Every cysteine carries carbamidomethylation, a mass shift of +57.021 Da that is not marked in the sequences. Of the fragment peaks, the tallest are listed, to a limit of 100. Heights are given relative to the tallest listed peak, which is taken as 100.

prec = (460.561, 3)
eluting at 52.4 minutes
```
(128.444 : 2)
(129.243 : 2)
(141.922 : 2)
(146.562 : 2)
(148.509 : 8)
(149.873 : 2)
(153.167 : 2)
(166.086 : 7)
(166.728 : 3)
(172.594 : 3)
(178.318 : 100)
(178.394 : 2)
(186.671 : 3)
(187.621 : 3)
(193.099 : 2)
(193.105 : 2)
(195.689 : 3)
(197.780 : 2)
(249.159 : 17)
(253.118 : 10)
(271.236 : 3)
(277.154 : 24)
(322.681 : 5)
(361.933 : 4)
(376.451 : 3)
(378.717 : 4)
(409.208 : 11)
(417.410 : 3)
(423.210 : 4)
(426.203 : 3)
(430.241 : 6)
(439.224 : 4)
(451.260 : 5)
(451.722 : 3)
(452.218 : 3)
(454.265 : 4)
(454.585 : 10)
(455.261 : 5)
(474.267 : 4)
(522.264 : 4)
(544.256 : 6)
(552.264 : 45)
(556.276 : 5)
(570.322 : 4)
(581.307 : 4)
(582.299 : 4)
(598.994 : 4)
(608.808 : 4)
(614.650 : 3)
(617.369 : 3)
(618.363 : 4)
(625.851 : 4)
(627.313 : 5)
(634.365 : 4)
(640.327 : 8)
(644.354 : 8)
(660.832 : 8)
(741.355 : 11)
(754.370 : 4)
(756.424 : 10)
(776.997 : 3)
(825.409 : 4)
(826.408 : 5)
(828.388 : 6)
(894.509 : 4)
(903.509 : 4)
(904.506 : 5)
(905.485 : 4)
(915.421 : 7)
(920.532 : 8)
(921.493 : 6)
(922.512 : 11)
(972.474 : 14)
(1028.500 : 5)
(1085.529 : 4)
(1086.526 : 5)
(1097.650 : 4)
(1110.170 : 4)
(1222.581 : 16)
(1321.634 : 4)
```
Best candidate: YIDFANSSLGHR
Certainty: moderate, 75%
Runners-up: YIDFANSSIGHR (very low, 25%)
Precursor neutral mass: 1378.661 Da
Annotated peaks (top candidate): 249.159 = a(2), 277.154 = b(2), 409.208 = c(3), 544.256 = z(10)^2, 552.264 = y(10)^2, 556.276 = c(4), 608.808 = y(11)^2, 627.313 = c(5), 640.327 = z(6), 741.355 = c(6), 754.370 = z(7), 825.409 = z(8), 828.388 = c(7), 915.421 = c(8), 972.474 = z(9), 1028.500 = c(9), 1085.529 = c(10), 1086.526 = c(10) iso1, 1222.581 = c(11)

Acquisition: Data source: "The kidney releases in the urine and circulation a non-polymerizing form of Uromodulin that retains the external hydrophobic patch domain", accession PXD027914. Conditions of this sample: organism: Homo sapiens; method: Orbitrap Fusion Lumos, trypsin digest, EThcD. enzyme=trypsin. Fragmented using EThcD.